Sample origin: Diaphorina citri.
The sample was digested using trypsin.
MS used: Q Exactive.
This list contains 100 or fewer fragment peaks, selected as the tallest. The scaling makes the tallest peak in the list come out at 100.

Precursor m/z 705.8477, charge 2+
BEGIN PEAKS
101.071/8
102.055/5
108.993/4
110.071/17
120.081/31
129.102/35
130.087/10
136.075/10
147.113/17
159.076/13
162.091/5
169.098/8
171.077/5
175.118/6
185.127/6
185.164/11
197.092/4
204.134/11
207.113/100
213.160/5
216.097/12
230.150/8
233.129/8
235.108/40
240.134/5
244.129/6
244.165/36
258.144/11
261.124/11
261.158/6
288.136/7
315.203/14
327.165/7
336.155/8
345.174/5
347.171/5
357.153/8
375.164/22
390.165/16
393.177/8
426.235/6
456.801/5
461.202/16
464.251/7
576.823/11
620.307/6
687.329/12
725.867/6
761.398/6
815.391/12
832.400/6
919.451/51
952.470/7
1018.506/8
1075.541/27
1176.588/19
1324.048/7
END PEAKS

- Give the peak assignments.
  immonium Q (101.071), immonium E (102.055), immonium F (120.081), y1-H2O+ (129.102), y1-NH3+ (130.087), immonium Y (136.075), y1+ (147.113), internal-TG (159.076), internal-AP (169.098), a2+ (207.113), internal-SQ (216.097), internal-PY-CO (233.129), b2+ (235.108), internal-TGV-H2O (240.134), internal-GVS (244.129), y2+ (244.165), internal-TGV (258.144), internal-PY (261.124), y3+ (315.203), b3+ (336.155), internal-TGVS (345.174), b4-H2O+ (375.164), internal-PYE (390.165), b4+ (393.177), y4-H2O+ (426.235), internal-PYEA (461.202), y6-NH3+ (687.329), y7-NH3+ (815.391), y8+ (919.451), y10+ (1075.541), y11+ (1176.588)

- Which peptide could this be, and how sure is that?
  SFTGVSQPYEAPK
Reliability: 99%

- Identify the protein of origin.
  Bifunctional 3'-phosphoadenosine 5'-phosphosulfate synthase-like (LOC103517628, A0A3Q0JAI0), residues 92 to 104; it is shared, with other genes numbering 1.

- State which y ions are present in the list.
  y1, y2, y3, y8, y10 and y11.

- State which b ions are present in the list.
  b2, b3 and b4.

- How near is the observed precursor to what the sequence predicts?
  From the calculated m/z, 705.8486, an error of -1.3 ppm follows.